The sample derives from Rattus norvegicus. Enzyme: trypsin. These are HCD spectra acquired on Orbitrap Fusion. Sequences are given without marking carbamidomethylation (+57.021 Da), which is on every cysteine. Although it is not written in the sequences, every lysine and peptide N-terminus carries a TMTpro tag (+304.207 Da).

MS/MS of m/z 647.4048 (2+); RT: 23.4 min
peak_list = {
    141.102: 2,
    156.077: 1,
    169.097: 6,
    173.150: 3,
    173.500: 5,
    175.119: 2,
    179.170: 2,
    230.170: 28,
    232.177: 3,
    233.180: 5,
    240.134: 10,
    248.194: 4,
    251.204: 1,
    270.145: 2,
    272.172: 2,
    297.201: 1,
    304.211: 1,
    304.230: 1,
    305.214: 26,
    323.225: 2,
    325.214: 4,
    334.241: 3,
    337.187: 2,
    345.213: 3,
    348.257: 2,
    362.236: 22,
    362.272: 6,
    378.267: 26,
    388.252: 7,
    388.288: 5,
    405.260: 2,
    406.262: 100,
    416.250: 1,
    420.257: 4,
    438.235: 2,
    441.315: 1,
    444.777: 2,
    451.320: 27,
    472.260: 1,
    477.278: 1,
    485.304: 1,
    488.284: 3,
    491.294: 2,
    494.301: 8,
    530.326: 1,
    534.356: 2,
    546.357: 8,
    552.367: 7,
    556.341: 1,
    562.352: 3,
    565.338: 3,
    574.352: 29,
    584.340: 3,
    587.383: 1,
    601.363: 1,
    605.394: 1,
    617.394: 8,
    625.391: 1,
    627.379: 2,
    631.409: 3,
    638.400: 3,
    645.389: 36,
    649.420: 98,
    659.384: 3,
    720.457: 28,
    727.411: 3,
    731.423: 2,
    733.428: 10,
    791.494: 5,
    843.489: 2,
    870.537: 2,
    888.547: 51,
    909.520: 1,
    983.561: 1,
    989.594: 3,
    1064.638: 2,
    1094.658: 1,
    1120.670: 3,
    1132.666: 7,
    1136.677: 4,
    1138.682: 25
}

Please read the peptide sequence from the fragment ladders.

Precursor (2+) at m/z 647.4048: neutral mass 1292.795 Da.

For the y series, read from the C-terminus and start from water plus a proton (19.018):
y1 451.320: +432.302 = K(+304.21)
y2 552.367: +101.047 = T
y3 649.420: +97.053 = P
y4 720.457: +71.037 = A
y5 791.494: +71.037 = A
y6 888.547: +97.053 = P
MH+ minus the last y ion: 405.26 = T with the terminal +304.21

The b ions, taken from the N-terminus, build up from a proton (1.007):
b1 406.262: +405.255 = T with the terminal +304.21
b3 574.352: +168.090 = possibly A + P
b4 645.389: +71.037 = A
b6 843.489: +198.100 = possibly P + T
Step from the last b ion to MH+ less water: 432.30 = K(+304.21)

The matched sequence, TPAAPTK, has a theoretical mass of 1292.795 Da.

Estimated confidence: 99%
What each peak is: y_1 at 451.320; y_2 at 552.367; y_3 at 649.420; y_4 at 720.457; y_5 at 791.494; y_6 at 888.547; y_6^2 at 444.777; b_1 at 406.262; b_3 at 574.352; b_4 at 645.389; b_6 at 843.489; y_2-18 at 534.356; y_3-18 at 631.409; y_6-18 at 870.537; b_2-18 at 485.304; b_3-18 at 556.341; b_4-18 at 627.379; a_1 at 378.267; a_3 at 546.357; a_4 at 617.394; p-18^2 at 638.400; internal-PA-28 at 141.102; internal-PA at 169.097; internal-PAA at 240.134; internal-APT at 270.145; internal-PAAP at 337.187; internal-PAAPT at 438.235; whole tag at 305.214